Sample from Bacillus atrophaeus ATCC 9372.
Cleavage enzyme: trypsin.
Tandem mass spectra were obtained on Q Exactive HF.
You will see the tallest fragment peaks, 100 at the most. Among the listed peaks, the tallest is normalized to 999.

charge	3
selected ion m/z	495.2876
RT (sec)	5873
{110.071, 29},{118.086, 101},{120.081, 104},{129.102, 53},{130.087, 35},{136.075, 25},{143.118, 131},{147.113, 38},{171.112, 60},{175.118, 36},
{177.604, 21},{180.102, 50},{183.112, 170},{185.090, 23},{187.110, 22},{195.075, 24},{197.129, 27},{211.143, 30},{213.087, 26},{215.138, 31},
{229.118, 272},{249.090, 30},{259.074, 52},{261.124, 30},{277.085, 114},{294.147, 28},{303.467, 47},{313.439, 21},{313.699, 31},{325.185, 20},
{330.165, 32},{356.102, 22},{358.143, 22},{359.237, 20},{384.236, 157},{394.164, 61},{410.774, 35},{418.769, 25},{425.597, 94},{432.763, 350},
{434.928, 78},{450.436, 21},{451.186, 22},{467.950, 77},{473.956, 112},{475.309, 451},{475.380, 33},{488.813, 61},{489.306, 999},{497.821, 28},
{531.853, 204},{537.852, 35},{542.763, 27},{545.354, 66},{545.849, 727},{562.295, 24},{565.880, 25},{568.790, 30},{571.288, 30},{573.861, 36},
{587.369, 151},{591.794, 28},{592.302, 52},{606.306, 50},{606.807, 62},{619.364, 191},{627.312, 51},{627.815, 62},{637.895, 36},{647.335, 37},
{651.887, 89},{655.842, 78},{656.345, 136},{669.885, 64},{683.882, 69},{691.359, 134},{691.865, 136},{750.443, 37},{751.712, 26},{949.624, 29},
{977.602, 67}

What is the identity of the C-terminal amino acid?
Valine, symbol V.

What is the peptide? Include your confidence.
{"RRPMILPIIM(ox)EV": "high, 99%"}

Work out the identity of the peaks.
y1 at 118.086; internal LP at 211.143; y2-H2O at 229.118; internal M(ox)E-CO at 249.090; internal M(ox)E-H2O at 259.074; internal IM(ox) at 261.124; internal M(ox)E at 277.085; y3-CH4SO at 330.165; b6++ at 384.236; y3 at 394.164; b7++ at 432.763; p-CH4SO+++ at 473.956; b8++ at 489.306; b9++ at 545.849; b10++ at 619.364; b11++ at 683.882; b6-NH3 at 750.443; b8 at 977.602